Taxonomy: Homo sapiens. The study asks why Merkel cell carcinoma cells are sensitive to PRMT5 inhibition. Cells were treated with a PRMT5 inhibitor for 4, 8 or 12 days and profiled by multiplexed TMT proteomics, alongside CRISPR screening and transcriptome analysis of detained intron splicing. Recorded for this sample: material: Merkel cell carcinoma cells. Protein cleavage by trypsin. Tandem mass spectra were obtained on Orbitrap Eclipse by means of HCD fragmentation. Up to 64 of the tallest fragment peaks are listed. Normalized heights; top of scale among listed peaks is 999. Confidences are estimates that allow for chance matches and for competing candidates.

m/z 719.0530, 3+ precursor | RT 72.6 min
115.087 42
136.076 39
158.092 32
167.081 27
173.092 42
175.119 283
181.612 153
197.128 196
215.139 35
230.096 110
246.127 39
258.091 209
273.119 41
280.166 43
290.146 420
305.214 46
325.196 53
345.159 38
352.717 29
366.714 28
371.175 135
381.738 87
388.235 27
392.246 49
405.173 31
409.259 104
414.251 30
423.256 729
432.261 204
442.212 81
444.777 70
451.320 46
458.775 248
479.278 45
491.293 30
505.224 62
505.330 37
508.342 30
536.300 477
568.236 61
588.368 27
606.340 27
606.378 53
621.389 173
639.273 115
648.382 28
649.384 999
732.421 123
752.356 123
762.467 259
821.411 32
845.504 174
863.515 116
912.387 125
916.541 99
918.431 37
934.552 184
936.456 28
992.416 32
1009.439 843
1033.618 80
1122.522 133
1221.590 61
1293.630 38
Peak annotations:
175.12 y1
290.15 y2
405.17 y3
568.24 y4
639.27 y5
752.36 y6
912.39 y7
1009.44 y8
505.22 y8++
1122.52 y9
1221.59 y10
392.25 b1
479.28 b2
536.30 b3
649.38 b4
762.47 b5
863.52 b6
934.55 b7
1033.62 b8
158.09 y1-NH3
273.12 y2-NH3
992.42 y8-NH3
845.50 b6-H2O
916.54 b7-H2O
621.39 a4
173.09 int TA
197.13 int LT-H2O
215.14 int LT
230.10 int PC[Carbamidomethyl]-CO
258.09 int PC[Carbamidomethyl]
345.16 int C[Carbamidomethyl]LA
371.18 int LPC[Carbamidomethyl]
442.21 int PC[Carbamidomethyl]LA
136.08 imm Y
305.21 cleaved tag
Leading candidate: [TMTpro]-SSGILTAVLPC[Carbamidomethyl]LAYDDR [0.99]
Modified residues: a TMTpro tag on the N-terminus and carbamidomethylation on C11
Formula: C88[13C]7H156N22[15N]2O30S
Theoretical neutral mass: 2154.1315 Da
Precursor error: +2.6 ppm
Matched intensity: 71%
Bonds covered: 16 of 16
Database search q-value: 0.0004
Protein: Protein VAC14 homolog (VAC14, Q08AM6)
Position in protein: 297-313
Organism: Homo sapiens
Cleavage: one end was not made by the enzyme
Residues the ladder does not order: none